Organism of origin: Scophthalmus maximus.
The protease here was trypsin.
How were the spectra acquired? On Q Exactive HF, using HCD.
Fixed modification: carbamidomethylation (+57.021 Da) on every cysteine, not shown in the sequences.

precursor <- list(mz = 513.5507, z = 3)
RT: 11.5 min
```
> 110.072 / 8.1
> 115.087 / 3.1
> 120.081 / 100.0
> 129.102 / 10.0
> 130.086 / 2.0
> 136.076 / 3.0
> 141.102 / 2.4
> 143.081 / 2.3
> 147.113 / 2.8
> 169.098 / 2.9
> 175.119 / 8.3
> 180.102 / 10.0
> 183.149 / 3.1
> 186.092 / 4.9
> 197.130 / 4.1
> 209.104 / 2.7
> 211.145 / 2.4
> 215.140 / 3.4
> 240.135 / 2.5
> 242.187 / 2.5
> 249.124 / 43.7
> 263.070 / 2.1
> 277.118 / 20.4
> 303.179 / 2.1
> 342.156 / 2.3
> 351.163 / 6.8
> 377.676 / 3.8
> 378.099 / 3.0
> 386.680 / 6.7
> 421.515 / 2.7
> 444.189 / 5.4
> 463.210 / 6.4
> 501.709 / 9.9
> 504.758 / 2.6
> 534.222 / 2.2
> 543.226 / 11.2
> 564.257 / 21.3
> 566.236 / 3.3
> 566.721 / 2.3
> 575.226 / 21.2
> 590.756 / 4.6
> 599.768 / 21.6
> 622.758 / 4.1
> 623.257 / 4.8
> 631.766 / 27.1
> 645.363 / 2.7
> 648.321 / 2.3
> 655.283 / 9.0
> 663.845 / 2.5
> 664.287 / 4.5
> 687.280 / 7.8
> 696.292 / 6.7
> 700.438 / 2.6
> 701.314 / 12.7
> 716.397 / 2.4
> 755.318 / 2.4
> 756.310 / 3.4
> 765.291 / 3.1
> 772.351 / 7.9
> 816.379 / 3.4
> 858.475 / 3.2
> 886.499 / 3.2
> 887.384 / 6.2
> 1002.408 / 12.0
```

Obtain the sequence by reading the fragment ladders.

Precursor neutral mass is 1537.630 Da (m/z 513.5507, charge state 3+).

y ions in order from the C-terminus, measured from water plus a proton (19.018):
y1 175.119: +156.101 = R
y2 303.179: +128.060 = Q
y3 463.210: +160.031 = C(+57.02)
y4 564.257: +101.047 = T
y5 701.314: +137.057 = H
y6 772.351: +71.037 = A
y7 887.384: +115.033 = D
y8 1002.408: +115.024 = D
Gap from the last y ion to MH+: 536.23 = a gap, left open

From these steps alone: <gap 536.23>DDAHTCQR.

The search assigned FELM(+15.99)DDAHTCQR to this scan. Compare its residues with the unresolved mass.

536.23 Da is FELM(+15.99), whose residues add up to 536.230.
Total: 1537.629 Da calculated, 1537.630 Da from the precursor.

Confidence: 0.99
Annotation:
F immonium	120.081
a2	249.124
y10^2	631.766
y10-CH4SO^2	599.768
y4	564.257
y9^2	575.226
b2	277.118
y5	701.314
y8	1002.408
y9-CH4SO^2	543.226
y8^2	501.709
y1	175.119
H immonium	110.072
y6	772.351
y11-H2O^2	687.280
y5^2	351.163
y6^2	386.680
y11^2	696.292
y3	463.210
y7	887.384
y7^2	444.189
y10-NH3^2	623.257
y11-CH4SO^2	664.287
y10-H2O^2	622.758
y6-H2O^2	377.676
M(+15.99)DD internal	378.099
y10^3	421.515
AH internal	209.104
y6-NH3	755.318
y5-H2O^2	342.156
M(+15.99)D internal	263.070
y2	303.179